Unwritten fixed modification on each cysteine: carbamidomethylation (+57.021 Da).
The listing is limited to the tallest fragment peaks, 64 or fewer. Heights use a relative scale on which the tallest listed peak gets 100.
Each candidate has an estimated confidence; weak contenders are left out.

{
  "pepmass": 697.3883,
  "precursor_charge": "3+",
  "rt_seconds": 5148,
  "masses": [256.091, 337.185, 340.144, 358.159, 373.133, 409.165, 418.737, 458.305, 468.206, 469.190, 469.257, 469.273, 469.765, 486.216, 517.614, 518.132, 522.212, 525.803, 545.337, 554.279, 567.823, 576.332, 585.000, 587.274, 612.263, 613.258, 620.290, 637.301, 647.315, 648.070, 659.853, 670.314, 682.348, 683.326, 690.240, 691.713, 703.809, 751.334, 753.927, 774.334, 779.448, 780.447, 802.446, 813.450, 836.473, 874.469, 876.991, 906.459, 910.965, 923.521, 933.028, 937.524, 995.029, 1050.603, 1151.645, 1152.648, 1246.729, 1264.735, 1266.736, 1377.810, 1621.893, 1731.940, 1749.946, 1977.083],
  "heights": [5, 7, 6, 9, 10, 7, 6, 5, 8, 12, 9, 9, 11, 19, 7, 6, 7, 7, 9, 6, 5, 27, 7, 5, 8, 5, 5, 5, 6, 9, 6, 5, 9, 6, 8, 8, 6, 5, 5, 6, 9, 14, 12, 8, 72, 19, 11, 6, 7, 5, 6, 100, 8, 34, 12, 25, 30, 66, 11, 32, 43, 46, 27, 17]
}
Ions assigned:
- 358.159: DEI internal
- 373.133: QDE internal
- 418.737: y8++
- 458.305: y4
- 469.257: y9++
- 469.273: b4
- 486.216: IQDE internal
- 525.803: y10++
- 545.337: y5
- 567.823: y11-NH3++
- 576.332: y11++
- 691.713: precursor-NH3+++
- 753.927: y14++
- 779.448: y7
- 802.446: y15-H2O++
- 836.473: y8
- 923.521: y17-NH3++
- 937.524: y9
- 1050.603: y10
- 1151.645: y11
- 1246.729: y12-H2O
- 1264.735: y12
- 1377.810: y13
- 1621.893: y15
- 1731.940: y16-H2O
- 1749.946: y16
- 1977.083: y18
Matches:
1. INIQDEILTLTGPHSIIGR: very high
Modifications: none; Precursor mass error: -4.8 ppm; Share of listed intensity explained: 68%; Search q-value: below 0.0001

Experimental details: Enzyme: trypsin. MS used: timsTOF Pro.